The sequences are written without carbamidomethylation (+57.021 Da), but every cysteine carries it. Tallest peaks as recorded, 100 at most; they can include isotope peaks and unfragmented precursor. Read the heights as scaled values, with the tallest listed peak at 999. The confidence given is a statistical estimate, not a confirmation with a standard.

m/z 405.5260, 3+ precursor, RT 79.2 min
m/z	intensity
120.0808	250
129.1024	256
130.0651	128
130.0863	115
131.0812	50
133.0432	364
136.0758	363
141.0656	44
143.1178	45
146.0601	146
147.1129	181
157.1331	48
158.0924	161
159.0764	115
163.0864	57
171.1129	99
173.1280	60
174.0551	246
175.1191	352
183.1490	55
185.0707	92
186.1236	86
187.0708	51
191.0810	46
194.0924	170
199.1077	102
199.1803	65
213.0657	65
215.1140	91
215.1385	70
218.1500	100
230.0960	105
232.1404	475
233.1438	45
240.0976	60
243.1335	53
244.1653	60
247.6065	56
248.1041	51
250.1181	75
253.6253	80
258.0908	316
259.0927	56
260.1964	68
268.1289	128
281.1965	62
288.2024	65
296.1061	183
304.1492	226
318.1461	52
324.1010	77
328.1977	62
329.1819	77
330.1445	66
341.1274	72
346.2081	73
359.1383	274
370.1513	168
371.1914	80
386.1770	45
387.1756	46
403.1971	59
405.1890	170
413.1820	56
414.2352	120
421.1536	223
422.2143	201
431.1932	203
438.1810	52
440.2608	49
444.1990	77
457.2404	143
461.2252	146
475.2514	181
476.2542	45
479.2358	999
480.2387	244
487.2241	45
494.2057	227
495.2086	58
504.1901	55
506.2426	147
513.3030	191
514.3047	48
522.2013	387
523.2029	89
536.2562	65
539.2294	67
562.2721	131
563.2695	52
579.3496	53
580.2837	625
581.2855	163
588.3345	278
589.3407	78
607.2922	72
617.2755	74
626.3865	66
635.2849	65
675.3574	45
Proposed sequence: TPCYITGW(kyn)GR [90%]
Cleavages seen: 8 of 9
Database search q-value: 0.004
Fragment ions:
ion	m/z
y1	175.12
y2	232.14
y3	422.21
y4	479.24
y5	580.28
b2	199.11
b3	359.14
b4	522.20
b5	635.28
y1-17	158.09
y2-17	215.11
y4-18	461.23
y5-18	562.27
y6-18	675.36
b3-18	341.13
b4-18	504.19
b5-18	617.28
a2	171.11
a4	494.21
a5	607.29
internal PCY	421.15
immonium C(cam)	133.04
immonium Y	136.08
y2 13C	233.14
y4 13C	480.24
a4 13C	495.21
b4 13C	523.20
y5 13C	581.29

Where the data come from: Label-free metaproteomics of stool microbes from healthy volunteers and ulcerative colitis patients, run in parallel with 16S rRNA sequencing, to find proteins differing between the groups. A subset of samples was also enriched with a biotinylated fluorophosphonate probe to profile active serine hydrolases. Experimental condition: organism: human gut microbiota; material: fecal microbes (stool). Proteins were cut into peptides with trypsin. The mass spectrometer used was Orbitrap Fusion, with HCD as the fragmentation method.